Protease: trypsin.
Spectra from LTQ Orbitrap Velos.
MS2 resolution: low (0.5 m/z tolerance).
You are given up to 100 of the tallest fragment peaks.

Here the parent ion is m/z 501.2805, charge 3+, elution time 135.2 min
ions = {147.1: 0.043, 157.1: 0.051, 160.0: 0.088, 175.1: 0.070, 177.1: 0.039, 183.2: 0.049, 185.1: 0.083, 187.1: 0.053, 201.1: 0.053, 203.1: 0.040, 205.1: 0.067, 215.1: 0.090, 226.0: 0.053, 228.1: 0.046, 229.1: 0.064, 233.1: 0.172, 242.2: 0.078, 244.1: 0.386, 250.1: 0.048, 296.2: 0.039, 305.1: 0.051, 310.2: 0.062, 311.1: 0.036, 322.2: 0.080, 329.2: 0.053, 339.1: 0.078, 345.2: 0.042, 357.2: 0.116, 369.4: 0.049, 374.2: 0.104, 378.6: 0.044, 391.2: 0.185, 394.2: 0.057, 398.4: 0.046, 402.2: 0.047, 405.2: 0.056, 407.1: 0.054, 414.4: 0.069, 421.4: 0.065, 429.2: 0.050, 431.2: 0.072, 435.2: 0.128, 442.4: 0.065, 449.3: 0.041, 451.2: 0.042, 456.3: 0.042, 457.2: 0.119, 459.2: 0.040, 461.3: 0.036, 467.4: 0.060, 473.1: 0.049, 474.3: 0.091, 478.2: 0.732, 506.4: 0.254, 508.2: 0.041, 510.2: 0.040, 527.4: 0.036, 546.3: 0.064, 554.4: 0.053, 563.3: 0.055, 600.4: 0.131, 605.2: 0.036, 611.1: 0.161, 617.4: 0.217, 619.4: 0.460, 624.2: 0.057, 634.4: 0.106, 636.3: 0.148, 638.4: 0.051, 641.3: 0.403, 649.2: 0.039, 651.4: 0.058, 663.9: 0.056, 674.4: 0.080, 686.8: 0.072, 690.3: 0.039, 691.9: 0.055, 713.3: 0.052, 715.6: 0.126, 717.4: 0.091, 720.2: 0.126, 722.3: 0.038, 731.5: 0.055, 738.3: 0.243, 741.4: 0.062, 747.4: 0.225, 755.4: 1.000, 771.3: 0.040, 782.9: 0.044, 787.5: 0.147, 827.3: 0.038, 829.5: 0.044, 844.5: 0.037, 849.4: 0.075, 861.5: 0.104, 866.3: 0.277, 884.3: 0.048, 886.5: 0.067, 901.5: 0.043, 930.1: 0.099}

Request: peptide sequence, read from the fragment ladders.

The precursor appears at m/z 501.2805 with charge 3+; its neutral mass is 1500.820 Da.

From a start of water plus a proton (19.018), the y ions read from the C-terminal end:
y1 147.1: +128.1 = K/Q
y2 244.1: +97.0 = P
y3 391.2: +147.1 = F
y4 478.2: +87.0 = S
y5 641.3: +163.1 = Y
y6 755.4: +114.1 = N
From the end of the y ladder to the whole peptide (MH+): 746.4 = an open gap

The b series goes from the N-terminus, and its starting value is a proton (1.007):
b2 185.1: +184.1 = a gap consistent with A + L/I, or P + S
b3 322.2: +137.1 = H
b4 435.2: +113.0 = L/I
b5 506.4: +71.2 = A
b6 619.4: +113.0 = L/I
b7 747.4: +128.0 = K/Q
b8 861.5: +114.1 = N

Partial sequence: (184.1 Da)HLAL(K/Q)NYSFP(K/Q). L stands for leucine or isoleucine, which have the same mass.

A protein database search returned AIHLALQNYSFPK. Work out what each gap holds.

The gap of 184.1 is AI, calculated 184.121.
Its calculated mass is 1500.809 Da, and the precursor gives 1500.820.

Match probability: 0.99
Peak annotations:
y6 755.4
y4 478.2
b6 619.4
y5 641.3
y2 244.1
b5 506.4
y6-NH3 738.3
b7 747.4
y3 391.2
b4 435.2
b8 861.5
b7++ or y3-NH3 374.2
b2 185.1
b3 322.2
y1 147.1